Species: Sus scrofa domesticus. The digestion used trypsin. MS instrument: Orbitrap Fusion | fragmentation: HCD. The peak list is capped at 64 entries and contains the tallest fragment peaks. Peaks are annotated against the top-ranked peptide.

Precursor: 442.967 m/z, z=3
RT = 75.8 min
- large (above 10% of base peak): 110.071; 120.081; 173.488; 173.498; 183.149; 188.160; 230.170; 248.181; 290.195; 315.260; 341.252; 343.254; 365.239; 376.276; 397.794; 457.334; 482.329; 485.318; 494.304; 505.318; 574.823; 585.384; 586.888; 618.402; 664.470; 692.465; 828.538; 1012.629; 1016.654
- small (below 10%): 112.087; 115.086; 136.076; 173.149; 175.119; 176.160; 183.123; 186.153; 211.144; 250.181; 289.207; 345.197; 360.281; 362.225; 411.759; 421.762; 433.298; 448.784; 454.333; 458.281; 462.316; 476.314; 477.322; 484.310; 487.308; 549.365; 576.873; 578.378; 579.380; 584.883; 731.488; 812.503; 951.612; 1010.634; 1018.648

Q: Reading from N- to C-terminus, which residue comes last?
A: The residue is lysine (K).

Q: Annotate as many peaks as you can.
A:
y1 +K[TMT6plex]: 376.276
y2 +E: 505.318
y3 +L: 618.402
y4 +L: 731.488
y5 +P: 828.538
b1 +[TMT6plex]-L: 343.254
b2²⁺ +R: 250.181
b6: 951.612
b6²⁺: 476.314
y2-H2O: 487.308
y6-NH3²⁺: 484.310
b2-NH3: 482.329
b3-NH3: 579.380
b3-NH3²⁺: 290.195
b4-NH3: 692.465
a1: 315.260
R-NH3 immonium: 112.087
intact tag: 230.170

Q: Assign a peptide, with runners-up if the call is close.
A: [TMT6plex]-LRPLLEK[TMT6plex] (prob. 0.99)

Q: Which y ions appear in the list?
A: y1, y2, y3, y4 and y5.

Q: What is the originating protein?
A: Alanine aminotransferase 1 (PPP1R16A, A0A287BMB4), residues 1038 to 1044.

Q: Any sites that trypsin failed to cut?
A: There are none.

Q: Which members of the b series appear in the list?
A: b1, b2 and b6.